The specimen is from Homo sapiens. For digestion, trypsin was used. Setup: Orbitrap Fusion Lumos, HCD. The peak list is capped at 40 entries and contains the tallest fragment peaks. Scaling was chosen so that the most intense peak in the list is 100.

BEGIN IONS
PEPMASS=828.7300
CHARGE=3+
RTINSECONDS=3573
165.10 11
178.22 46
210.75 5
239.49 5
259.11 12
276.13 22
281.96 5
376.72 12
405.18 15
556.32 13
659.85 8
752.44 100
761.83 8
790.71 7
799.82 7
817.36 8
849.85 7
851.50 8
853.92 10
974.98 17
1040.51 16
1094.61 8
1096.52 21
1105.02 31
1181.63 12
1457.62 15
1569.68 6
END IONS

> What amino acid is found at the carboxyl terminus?
Arginine (R)

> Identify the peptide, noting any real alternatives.
FQEMK[GG]MQEHSDQVPVGNIPR [99%]

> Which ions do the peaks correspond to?
| m/z | ion |
|---|---|
| 556.32 | y5+ |
| 752.44 | y7+ +PV |
| 376.72 | y7++ |
| 851.50 | y8+ +V |
| 1094.61 | y10+ +DQ |
| 1181.63 | y11+ +S |
| 659.85 | y12++ +H |
| 853.92 | y15++ +MQE |
| 974.98 | y16++ +K[GG] |
| 1040.51 | y17++ +M |
| 1105.02 | y18++ +E |
| 276.13 | b2+ +FQ |
| 405.18 | b3+ +E |
| 1096.52 | y18-NH3++ |
| 259.11 | b2-NH3+ |

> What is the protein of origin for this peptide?
DNA replication licensing factor MCM7 (MCM7, P33993), residues 232 to 251.

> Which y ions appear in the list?
y5, y7, y8, y10, y11, y12, y15, y16, y17 and y18.

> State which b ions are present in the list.
b2 and b3.